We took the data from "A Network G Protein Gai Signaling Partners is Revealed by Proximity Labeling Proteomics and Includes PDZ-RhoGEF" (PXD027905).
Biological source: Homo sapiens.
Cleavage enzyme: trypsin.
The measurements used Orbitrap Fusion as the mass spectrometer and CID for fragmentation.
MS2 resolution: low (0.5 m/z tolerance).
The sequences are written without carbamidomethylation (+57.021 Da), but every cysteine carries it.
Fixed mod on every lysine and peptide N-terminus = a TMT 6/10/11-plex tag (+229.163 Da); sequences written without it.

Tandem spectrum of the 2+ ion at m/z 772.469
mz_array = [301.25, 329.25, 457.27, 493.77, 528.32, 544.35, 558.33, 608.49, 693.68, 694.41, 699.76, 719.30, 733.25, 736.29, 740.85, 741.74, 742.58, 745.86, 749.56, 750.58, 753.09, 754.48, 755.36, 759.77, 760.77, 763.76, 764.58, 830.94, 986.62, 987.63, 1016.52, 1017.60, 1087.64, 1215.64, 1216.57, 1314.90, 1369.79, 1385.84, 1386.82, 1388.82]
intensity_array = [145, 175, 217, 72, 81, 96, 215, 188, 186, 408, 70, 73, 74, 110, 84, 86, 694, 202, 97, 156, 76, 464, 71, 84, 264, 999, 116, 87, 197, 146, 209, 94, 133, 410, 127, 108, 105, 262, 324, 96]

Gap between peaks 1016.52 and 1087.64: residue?
Taking the difference yields 71.12, in agreement with alanine (A), residue mass 71.04.

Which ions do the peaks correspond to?
763.76 [parent-H2O++]; 1215.64 [y9]; 457.27 [b2]; 558.33 [y5]; 1016.52 [y7]; 986.62 [b5]; 608.49 [y9++]; 329.25 [b1]; 987.63 [b5 isotope]; 301.25 [a1]; 1087.64 [y8]; 1216.57 [y9 isotope]; 1369.79 [b9]; 544.35 [y8++]; 1017.60 [y7 isotope]; 528.32 [b3]; 493.77 [b5++]

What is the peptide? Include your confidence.
VQATKPQASR
Assignment confidence: 0.99

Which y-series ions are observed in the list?
y5, y7, y8 and y9.

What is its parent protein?
pre-rRNA 2'-O-ribose RNA methyltransferase FTSJ3 (FTSJ3, Q8IY81), residues 178 to 187.

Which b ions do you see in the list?
b1, b2, b3, b5 and b9.